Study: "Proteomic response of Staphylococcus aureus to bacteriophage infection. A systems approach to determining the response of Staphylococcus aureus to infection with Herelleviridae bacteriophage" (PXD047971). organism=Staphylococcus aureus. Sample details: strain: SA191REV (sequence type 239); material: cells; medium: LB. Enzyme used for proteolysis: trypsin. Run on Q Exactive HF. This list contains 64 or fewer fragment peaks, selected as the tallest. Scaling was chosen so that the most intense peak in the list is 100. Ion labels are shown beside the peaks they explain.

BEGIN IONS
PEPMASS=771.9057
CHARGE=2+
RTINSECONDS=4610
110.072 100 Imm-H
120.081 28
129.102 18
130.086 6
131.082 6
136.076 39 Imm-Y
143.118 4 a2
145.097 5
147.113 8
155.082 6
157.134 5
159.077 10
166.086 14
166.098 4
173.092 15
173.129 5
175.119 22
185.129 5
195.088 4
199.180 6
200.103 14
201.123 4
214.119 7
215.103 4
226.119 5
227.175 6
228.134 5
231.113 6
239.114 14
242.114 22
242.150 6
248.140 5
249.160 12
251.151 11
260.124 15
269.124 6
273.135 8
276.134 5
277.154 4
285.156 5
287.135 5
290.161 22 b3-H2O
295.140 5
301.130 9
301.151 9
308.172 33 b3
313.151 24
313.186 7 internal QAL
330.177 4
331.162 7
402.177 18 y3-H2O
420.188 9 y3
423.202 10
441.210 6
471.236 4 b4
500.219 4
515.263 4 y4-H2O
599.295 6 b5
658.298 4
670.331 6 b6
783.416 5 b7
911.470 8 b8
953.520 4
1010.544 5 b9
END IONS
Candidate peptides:
#1 GLHYQALQVLHTY (0.99)
Modifications: none; Precursor mass error: -1.4 ppm; Explained intensity: 39%; Cleavages seen: 8 of 12; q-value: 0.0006; Protein: Probable glycine dehydrogenase (decarboxylating) subunit 1 (gcvPA, P64217); Taxon: Staphylococcus aureus; Neutral mass: 1541.797 Da; Order taken from the database: G1-H3, H11-Y13